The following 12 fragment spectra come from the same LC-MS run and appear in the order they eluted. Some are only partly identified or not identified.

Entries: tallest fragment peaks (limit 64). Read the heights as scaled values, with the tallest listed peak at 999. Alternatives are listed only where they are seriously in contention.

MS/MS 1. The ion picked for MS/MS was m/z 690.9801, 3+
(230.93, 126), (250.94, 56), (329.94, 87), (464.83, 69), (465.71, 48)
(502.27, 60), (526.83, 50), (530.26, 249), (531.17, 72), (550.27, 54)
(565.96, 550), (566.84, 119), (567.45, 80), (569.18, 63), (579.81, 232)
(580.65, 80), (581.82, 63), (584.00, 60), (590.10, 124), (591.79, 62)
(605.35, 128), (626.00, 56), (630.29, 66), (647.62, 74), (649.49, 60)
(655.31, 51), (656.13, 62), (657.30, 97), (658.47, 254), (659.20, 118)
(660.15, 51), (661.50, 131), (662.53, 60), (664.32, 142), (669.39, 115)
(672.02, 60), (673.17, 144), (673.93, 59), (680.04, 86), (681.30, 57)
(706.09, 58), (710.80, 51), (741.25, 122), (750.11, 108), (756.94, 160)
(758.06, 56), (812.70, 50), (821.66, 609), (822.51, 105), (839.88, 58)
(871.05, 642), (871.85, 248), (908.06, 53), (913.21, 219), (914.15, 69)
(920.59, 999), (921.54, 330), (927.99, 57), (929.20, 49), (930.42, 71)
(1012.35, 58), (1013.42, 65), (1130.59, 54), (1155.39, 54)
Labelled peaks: 590.10 y5; 750.11 y6; 913.21 y7; 1012.35 y8; 550.27 b4; 930.42 b7; 530.26 b8^2; 579.81 b9^2; 661.50 b10^2; 741.25 b11^2; 659.20 a5; 914.15 y7 iso1
Proposed sequence: RFVFHNEQ[Deamidated]VYC[Carbamidomethyl]PDC[Carbamidomethyl]AK - 65%

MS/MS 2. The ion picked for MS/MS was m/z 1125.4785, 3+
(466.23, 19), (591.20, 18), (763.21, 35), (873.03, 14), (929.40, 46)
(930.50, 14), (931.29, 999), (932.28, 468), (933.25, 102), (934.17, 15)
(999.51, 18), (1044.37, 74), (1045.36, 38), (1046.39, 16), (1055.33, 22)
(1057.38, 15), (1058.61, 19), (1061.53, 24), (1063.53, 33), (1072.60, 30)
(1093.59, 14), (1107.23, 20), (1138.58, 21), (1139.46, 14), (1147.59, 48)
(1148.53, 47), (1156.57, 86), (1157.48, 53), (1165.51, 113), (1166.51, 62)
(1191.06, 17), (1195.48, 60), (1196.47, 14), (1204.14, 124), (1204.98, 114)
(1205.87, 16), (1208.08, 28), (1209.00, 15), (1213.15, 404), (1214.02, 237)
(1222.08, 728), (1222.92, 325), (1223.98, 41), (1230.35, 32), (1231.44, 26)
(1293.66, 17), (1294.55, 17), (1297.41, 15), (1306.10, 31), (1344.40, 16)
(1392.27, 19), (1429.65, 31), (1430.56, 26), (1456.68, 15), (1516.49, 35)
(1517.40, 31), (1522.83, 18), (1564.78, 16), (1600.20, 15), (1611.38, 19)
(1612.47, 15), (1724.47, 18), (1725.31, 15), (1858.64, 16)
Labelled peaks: 763.21 y7; 931.29 y9; 1044.37 y10; 1230.35 y12; 1516.49 y15; 1429.65 y28^2; 929.40 b18^2; 1072.60 b21^2; 1165.51 b23^2; 1222.08 b24^2; 1306.10 b26^2; 1063.53 b21-H2O^2; 1156.57 b23-H2O^2; 1213.15 b24-H2O^2 or y23-NH3^2; 1045.36 y10 iso1; 1231.44 y12 iso1; 1517.40 y15 iso1
Proposed sequence: EAEGEGNTGSDHQSTELDGTQDAIPAGDESEAR with an M+1 precursor - 90%
Formula: C132H205N41O63
Calculated mass: 3372.4098 Da
Intensity explained: 55%

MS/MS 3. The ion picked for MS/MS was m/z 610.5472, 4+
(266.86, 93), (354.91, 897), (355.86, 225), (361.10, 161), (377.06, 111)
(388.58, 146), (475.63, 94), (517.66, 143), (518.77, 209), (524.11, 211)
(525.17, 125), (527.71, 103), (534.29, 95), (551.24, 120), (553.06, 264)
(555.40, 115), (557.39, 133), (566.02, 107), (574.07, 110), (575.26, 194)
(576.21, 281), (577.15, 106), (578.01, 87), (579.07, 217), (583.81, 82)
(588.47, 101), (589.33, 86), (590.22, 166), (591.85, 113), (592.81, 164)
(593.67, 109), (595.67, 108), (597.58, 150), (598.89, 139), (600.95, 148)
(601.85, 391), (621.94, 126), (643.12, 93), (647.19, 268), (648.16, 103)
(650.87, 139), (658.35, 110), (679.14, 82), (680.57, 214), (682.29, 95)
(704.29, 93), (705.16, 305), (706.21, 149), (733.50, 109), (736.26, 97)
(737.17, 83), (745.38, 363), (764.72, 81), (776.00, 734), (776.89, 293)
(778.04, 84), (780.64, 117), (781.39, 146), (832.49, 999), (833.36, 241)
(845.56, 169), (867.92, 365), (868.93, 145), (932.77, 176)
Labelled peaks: 361.10 y3; 576.21 y5; 705.16 y6; 745.38 y13^2; 845.56 y15^2; 475.63 b8^2; 832.49 b14^2; 867.92 b15^2; 776.00 b13^2 or y20^3; 577.15 y5 iso1; 706.21 y6 iso1
Proposed sequence: IQHELEEAEERADIAESQVN[Deamidated]K - 40%; alternatively LQHELEEAEERADIAESQVN[Deamidated]K - 40%; alternatively IQHELEEAEERADIAESQ[Deamidated]VNK - 10%

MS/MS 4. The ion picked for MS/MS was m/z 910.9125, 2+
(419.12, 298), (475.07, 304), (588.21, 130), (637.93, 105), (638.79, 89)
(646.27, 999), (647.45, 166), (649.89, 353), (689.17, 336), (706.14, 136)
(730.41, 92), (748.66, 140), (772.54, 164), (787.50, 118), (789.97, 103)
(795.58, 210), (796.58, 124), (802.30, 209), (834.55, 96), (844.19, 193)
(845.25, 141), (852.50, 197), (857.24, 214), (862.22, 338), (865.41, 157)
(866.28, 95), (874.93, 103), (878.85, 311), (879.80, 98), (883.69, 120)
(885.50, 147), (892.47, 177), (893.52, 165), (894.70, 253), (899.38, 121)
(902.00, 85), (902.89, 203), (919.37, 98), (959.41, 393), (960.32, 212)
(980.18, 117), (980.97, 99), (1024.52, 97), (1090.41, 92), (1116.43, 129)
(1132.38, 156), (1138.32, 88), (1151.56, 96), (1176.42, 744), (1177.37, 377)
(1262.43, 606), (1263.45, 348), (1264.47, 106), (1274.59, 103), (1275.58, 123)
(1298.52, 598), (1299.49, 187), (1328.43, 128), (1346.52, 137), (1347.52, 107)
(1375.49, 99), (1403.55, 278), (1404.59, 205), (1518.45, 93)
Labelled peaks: 959.41 y8; 1090.41 y9; 1262.43 y11; 1375.49 y12; 844.19 b8-H2O; 646.27 a6; 862.22 b8 or y7; 902.00 p-H2O^2; 960.32 y8 iso1; 1263.45 y11 iso1
Proposed sequence: DENSIN[Deamidated]GMPNMTVELR - 65%

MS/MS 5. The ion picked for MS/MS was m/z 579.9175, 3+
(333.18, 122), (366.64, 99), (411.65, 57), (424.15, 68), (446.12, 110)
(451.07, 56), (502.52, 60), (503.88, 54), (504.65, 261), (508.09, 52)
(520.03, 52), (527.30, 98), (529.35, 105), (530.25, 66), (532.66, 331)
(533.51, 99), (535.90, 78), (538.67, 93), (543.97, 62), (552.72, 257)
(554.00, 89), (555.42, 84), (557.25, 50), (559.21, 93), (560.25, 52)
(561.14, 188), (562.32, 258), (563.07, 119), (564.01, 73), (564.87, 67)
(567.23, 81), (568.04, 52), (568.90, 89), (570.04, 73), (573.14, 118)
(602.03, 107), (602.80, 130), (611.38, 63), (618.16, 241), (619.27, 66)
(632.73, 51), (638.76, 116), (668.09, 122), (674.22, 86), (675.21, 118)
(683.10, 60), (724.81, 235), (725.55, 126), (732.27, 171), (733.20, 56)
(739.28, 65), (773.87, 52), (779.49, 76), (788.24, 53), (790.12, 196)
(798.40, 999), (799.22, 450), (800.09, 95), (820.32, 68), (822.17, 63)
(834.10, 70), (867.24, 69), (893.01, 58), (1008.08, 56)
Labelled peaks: 333.18 y3; 446.12 y4; 561.14 y5; 618.16 y6; 675.21 y7; 732.27 y8; 366.64 y8^2; 424.15 y9^2; 724.81 y14^2; 798.40 y15^2; 683.10 b6; 532.66 b10^2; 508.09 a5; 619.27 y6 iso1; 733.20 y8 iso1
Proposed sequence: AAFDMFDADGGGDISVK plus a sodium ion in place of a proton (+21.982 Da), site not determined - 90%

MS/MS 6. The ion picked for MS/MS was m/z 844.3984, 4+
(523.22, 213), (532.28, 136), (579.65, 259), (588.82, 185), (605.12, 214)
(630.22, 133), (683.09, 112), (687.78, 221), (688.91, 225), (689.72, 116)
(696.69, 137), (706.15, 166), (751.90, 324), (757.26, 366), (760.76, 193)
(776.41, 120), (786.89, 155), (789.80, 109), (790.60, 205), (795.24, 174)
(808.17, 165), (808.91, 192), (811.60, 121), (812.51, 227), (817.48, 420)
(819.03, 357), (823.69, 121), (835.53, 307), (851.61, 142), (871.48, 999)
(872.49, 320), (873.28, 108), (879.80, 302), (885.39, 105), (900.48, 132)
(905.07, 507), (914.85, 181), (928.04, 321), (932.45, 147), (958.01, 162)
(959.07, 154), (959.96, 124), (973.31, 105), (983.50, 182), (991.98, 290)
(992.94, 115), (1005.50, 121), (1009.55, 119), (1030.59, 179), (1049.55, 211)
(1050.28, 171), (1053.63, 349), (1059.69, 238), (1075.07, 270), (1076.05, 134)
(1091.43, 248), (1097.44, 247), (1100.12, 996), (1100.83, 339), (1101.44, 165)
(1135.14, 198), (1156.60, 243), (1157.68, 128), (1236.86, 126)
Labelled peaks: 757.26 y6; 885.39 y7; 871.48 y15^2; 928.04 y16^2; 991.98 y17^2; 1049.55 y18^2; 1100.12 y19^2; 532.28 b9^2; 588.82 b10^2; 817.48 b14^2; 1156.60 y10 or y20^2
Proposed sequence: EGSSHNWQHITDQIGMFCFTGLKPEQVER - 90%
Formula: C147H220N42O46S2
Calculated mass: 3373.5608 Da
Precursor error: +1.1 ppm
Intensity explained: 29%
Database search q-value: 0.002

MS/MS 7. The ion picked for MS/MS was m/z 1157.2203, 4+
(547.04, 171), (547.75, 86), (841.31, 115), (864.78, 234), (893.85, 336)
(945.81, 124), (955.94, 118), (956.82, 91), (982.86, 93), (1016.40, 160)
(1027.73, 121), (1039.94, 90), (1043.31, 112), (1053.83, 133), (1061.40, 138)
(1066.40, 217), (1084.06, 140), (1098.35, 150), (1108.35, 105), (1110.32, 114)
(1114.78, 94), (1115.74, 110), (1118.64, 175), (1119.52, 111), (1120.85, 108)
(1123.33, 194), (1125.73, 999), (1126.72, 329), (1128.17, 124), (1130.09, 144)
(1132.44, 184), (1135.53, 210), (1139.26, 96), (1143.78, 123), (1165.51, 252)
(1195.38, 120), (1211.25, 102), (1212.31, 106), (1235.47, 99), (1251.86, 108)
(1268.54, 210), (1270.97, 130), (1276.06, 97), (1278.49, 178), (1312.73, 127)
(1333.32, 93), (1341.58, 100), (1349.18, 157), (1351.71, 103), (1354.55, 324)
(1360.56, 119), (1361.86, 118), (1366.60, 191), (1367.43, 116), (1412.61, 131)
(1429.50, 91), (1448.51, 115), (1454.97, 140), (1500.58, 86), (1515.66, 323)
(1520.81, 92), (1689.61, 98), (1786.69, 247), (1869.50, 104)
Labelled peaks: 1351.71 b12; 1500.58 b25^2; 1132.44 b10-NH3
Proposed sequence: SLADEPFTC[Carbamidomethyl]QDSELLC[Carbamidomethyl]NEC[Carbamidomethyl]YC[Carbamidomethyl]TAFSSQC[Carbamidomethyl]SAC[Carbamidomethyl]GETVMPGSR with an M+1 precursor - 30%

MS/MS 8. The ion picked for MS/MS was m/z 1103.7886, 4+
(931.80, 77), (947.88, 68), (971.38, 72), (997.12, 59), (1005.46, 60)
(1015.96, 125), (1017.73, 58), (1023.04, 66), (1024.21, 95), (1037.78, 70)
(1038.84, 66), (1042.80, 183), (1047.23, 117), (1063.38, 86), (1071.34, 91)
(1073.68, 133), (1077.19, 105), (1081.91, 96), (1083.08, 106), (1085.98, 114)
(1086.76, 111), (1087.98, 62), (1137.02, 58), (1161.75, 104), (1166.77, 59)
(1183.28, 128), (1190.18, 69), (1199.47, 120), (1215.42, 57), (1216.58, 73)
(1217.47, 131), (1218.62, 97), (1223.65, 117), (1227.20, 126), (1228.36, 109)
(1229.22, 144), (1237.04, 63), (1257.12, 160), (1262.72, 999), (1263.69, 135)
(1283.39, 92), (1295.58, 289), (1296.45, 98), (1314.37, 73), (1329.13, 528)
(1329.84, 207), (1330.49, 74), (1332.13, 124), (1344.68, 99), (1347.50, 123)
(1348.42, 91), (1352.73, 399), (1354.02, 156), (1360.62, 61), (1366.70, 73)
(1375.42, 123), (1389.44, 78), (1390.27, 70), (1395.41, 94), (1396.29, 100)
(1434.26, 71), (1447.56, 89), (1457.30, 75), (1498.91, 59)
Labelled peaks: 1375.42 y24^2; 1262.72 y33^3; 1295.58 y34^3; 1329.13 y35^3; 1352.73 b13
Proposed sequence: LNQATVTSNRPGLFYGQC[Carbamidomethyl]SEIC[Carbamidomethyl]GSNHSFMPIVLEM[Oxidation]VPLK with an M+1 precursor - 35%; alternatively LNQATVTSNRPGLFYGQC[Carbamidomethyl]SEIC[Carbamidomethyl]GSN[Deamidated]HSFMPIVLEM[Oxidation]VPLK - 10%; alternatively LNQATVTSNRPGLFYGQ[Deamidated]C[Carbamidomethyl]SEIC[Carbamidomethyl]GSNHSFMPIVLEM[Oxidation]VPLK - 5%

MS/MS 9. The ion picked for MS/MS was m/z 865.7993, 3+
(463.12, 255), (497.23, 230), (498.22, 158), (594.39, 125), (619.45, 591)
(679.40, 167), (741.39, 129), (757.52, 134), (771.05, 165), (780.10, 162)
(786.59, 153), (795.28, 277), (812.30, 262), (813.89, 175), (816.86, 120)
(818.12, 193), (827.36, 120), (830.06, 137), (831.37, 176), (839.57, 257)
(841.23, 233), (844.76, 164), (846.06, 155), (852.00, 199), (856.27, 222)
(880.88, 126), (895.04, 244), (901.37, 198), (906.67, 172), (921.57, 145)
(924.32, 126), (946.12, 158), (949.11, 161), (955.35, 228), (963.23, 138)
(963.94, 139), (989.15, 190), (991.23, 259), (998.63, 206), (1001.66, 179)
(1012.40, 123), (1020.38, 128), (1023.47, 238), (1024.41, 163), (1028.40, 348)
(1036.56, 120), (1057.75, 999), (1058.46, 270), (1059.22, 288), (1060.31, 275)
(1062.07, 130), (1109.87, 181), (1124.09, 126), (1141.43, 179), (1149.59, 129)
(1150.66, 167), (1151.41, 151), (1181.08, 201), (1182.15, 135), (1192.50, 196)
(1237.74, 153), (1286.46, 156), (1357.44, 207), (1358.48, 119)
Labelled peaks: -
Proposed sequence: unidentified

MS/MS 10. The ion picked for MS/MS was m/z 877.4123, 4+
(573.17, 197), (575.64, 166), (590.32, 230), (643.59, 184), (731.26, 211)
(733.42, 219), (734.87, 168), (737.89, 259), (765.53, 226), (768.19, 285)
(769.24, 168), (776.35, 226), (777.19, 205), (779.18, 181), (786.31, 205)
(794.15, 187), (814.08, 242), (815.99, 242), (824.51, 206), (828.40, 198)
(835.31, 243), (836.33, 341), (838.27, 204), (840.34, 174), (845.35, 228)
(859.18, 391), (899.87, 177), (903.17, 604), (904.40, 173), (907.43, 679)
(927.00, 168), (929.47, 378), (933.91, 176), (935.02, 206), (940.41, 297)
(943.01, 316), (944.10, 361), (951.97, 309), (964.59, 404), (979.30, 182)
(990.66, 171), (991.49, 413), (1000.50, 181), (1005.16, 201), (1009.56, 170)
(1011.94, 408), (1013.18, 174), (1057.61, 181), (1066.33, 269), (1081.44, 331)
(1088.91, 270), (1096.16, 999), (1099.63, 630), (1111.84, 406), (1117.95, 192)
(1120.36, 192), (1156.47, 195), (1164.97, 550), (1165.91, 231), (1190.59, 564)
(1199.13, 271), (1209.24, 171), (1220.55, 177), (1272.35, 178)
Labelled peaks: -
Proposed sequence: none found

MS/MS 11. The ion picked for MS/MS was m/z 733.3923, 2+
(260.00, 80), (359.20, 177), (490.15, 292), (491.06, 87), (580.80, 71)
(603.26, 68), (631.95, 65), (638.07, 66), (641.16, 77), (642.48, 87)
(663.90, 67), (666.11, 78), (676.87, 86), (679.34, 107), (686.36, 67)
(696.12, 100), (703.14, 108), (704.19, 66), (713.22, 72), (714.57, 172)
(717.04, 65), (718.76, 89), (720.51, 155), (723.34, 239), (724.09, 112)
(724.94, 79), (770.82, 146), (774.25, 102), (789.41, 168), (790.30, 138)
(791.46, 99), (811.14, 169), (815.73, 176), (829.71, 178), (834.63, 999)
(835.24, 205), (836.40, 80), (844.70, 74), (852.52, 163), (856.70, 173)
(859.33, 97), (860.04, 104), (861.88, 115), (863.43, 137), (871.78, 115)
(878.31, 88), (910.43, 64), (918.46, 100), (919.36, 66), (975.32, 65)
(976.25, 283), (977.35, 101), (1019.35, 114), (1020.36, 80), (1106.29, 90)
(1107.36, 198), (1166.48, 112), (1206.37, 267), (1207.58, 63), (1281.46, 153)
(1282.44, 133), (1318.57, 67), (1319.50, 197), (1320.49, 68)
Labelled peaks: 260.00 y2; 359.20 y3; 490.15 y4; 603.26 y5; 789.41 y6; 918.46 y7; 1019.35 y8; 1166.48 y9; 1281.46 y10; 641.16 y10^2; 863.43 b7; 976.25 b8; 1107.36 b9; 1206.37 b10; 1319.50 b11; 491.06 y4 iso1; 919.36 y7 iso1; 977.35 b8 iso1; 1020.36 y8 iso1; 1282.44 y10 iso1; 1320.49 b11 iso1
Proposed sequence: ALDFTQ[Deamidated]WLMVLK - 98%
Formula: C70H108N14O18S
Calculated mass: 1464.7687 Da
Precursor error: +0.9 ppm
Intensity explained: 35%
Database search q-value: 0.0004

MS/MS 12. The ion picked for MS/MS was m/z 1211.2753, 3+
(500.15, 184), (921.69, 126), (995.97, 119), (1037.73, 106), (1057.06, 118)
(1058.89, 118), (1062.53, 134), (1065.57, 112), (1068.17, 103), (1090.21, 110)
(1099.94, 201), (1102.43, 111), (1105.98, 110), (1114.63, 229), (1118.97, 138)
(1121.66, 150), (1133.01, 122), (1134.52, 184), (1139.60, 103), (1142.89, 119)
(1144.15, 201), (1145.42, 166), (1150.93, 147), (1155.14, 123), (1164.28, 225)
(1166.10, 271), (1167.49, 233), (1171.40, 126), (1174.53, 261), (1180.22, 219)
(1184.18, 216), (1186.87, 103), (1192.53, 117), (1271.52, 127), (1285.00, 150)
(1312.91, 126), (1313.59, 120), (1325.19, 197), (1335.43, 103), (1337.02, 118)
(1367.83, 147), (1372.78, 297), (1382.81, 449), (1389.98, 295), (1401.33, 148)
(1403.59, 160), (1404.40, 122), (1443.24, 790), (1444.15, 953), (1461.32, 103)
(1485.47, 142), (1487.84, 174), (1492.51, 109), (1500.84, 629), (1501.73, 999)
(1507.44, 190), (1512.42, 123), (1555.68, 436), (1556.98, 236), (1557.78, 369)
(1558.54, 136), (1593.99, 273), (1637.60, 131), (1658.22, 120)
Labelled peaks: 1403.59 y13; 1443.24 y26^2; 1500.84 y27^2; 1557.78 y28^2; 1062.53 y29^3; 1658.22 y30^2; 1114.63 b20^2; 1401.33 b25^2; 500.15 b5-H2O; 1186.87 y21^2 or b22^2; 1404.40 y13 iso1
Proposed sequence: SLDMAIDPDSLTYTVQHQVLGSDQWTALVTGLR with an M+1 precursor - 25%; alternatively AGLRERDQLLAINGVSC[Carbamidomethyl]TNFSHASAMTLIDASGR - 10%

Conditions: The proteins underwent trypsin digestion. The method of fragmentation was CID. Fragments were measured at unit resolution, so match them within 0.5 m/z.